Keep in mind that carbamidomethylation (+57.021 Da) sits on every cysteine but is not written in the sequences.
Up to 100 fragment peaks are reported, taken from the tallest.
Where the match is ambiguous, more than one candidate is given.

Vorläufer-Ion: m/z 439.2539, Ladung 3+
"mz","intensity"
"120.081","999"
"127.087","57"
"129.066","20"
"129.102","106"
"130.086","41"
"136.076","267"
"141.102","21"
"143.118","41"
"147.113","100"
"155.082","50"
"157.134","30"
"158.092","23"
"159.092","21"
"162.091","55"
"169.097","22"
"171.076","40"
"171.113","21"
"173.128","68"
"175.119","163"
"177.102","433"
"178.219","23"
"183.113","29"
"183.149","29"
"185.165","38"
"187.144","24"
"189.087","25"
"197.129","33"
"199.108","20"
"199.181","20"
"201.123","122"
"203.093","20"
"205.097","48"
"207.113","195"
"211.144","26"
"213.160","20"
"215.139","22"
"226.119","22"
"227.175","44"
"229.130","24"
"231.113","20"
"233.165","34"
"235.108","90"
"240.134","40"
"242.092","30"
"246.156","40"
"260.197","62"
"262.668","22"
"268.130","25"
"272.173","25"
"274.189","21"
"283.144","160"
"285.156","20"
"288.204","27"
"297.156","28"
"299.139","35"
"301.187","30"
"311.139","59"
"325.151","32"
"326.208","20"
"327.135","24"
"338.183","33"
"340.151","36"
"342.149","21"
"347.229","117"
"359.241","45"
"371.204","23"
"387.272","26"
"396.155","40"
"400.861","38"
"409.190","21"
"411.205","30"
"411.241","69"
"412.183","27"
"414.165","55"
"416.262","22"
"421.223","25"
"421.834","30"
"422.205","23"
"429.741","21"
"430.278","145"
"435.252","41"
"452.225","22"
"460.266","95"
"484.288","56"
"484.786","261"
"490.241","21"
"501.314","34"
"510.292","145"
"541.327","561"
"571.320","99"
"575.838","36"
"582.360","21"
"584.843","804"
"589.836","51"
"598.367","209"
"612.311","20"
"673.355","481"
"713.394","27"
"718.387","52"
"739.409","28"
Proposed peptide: FSIVRDPAALAR
Assignment confidence: confident, 99%
Calculated mass: 1314.7408 Da; Share of listed intensity explained: 53%; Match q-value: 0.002; Protein match: Galactose-3-O-sulfotransferase 4 (GAL3ST4, Q96RP7); Protein positions: 155-166; Taxon: Homo sapiens; Order not shown by the fragments: none
Fragment ions: 120.081 is imm. F | 141.102 is internal PA-CO | 158.092 is y1-NH3 | 169.097 is internal PA | 173.128 is internal SI-CO | 175.119 is y1 | 183.113 is internal SI-H2O | 185.165 is internal IV-CO | 201.123 is internal SI | 207.113 is a2 | 213.160 is internal IV | 229.130 is y2-NH3 | 235.108 is b2 | 240.134 is internal PAA | 246.156 is y2 | 359.241 is y3 | 371.204 is internal VRD | 430.278 is y4 | 435.252 is y8 2+ | 484.288 is y5-NH3 | 484.786 is y9 2+ | 501.314 is y5 | 541.327 is y10 2+ | 571.320 is b11 2+ | 575.838 is y11-H2O 2+ | 584.843 is y11 2+ | 598.367 is y6 | 713.394 is y7 | 718.387 is b6

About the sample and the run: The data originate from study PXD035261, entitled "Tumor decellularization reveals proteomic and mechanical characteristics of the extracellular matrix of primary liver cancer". The sample was prepared from Homo sapiens. Proteins were proteolysed with trypsin. MS instrument: Orbitrap Fusion Lumos | fragmentation: HCD.